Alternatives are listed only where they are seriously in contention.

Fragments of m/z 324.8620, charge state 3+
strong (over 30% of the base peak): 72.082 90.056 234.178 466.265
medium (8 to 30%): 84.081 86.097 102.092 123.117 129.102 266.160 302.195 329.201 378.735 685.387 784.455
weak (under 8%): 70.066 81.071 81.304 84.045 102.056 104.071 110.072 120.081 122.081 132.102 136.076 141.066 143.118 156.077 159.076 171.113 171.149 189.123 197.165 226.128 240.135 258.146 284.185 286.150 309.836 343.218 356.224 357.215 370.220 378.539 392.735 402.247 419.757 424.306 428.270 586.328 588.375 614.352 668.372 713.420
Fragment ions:
y1 +A: 90.056
y2 +V: 189.123
b2 +KE: 258.146
b5 +KEV: 614.352
b6 +V: 713.420
b6++: 357.215
b7 +A: 784.455
b7++: 392.735
y2-H2O: 171.113
b2-H2O: 240.135
imm V: 72.082
imm E-H2O: 84.045
imm K-NH3: 84.081
imm E: 102.056
Peptide candidates: {"KEKEVVAVA": "99%"}
Modifications: none
Formula: C43H77N11O14
Calculated monoisotopic mass: 971.5651 Da
Mass error: -1.0 ppm
Matched intensity: 41%
Bonds covered: 5 of 8
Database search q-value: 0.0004
From protein: Serine/threonine-protein kinase SMG1 (SMG1, Q96Q15)
Protein positions: 537-545
Taxon: Homo sapiens
Observed mass: 971.564 Da

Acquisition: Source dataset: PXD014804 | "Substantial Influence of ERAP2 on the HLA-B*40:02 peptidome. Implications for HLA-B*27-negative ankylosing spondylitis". Species of origin: Homo sapiens. Sample details: strain: HMy2.C1R transfected with HLA-B*40:02; material: B lymphoblastoid cells; extract: HLA class I-bound peptides (W6/32 immunoaffinity, acid elution). No enzymatic digestion preceded the measurement of these peptides. Instrument = Q Exactive; fragmentation = HCD.